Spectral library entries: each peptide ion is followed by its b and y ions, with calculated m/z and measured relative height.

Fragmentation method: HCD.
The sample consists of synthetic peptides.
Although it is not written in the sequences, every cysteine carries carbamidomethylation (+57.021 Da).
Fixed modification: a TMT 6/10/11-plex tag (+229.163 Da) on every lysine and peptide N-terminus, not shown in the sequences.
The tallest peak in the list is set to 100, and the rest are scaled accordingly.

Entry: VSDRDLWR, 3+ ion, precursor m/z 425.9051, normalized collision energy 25
175.119:37 (y1),
237.645:2 (y3^2),
329.239:9 (b1),
344.203:17 (b4^2),
361.198:24 (y2),
373.209:100 (y5^2),
401.716:52 (b5^2),
416.271:6 (b2),
430.722:1 (y6^2),
458.258:23 (b6^2),
474.282:27 (y3),
531.298:51 (b3),
551.298:48 (b7^2),
589.309:24 (y4),
915.510:2 (b6)

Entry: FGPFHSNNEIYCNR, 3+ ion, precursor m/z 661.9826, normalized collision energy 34
175.119:11 (y1),
225.100:5 (y3^2),
289.162:5 (y2),
377.239:10 (b1),
408.224:28 (b5^2),
434.260:33 (b2),
449.193:12 (y3),
451.740:21 (b6^2),
508.761:11 (b7^2),
531.313:5 (b3),
565.783:12 (b8^2),
612.256:35 (y4),
630.304:23 (b9^2),
653.783:6 (y10^2),
678.381:100 (b4),
686.846:4 (b10^2),
725.340:25 (y5),
768.378:1 (b11^2),
804.355:1 (y13^2),
815.440:8 (b5),
854.383:12 (y6),
968.425:13 (y7),
1082.468:15 (y8),
1169.500:27 (y9),
1306.559:2 (y10)

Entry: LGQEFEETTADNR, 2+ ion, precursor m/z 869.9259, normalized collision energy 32
175.119:11 (y1),
289.162:100 (y2),
343.254:18 (b1),
400.276:7 (b2),
404.189:3 (y3),
475.226:3 (y4),
528.334:9 (b3),
576.274:3 (y5),
657.377:18 (b4),
677.321:10 (y6),
804.445:9 (b5),
806.364:8 (y7),
933.488:15 (b6),
935.406:4 (y8),
1062.531:15 (b7),
1082.475:9 (y9),
1163.578:6 (b8),
1211.517:5 (y10),
1264.626:4 (b9),
1335.663:4 (b10),
1339.576:3 (y11),
1396.598:18 (y12),
1450.690:36 (b11)

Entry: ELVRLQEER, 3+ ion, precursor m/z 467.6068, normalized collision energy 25
175.119:26 (y1),
304.162:62 (y2),
359.213:5 (b1),
364.237:14 (b4^2),
433.204:5 (y3),
465.262:2 (y7^2),
472.297:15 (b2),
484.808:6 (b6^2),
521.804:9 (y8^2),
549.329:100 (b7^2),
561.263:8 (y4),
571.365:8 (b3),
613.851:44 (b8^2),
674.347:11 (y5)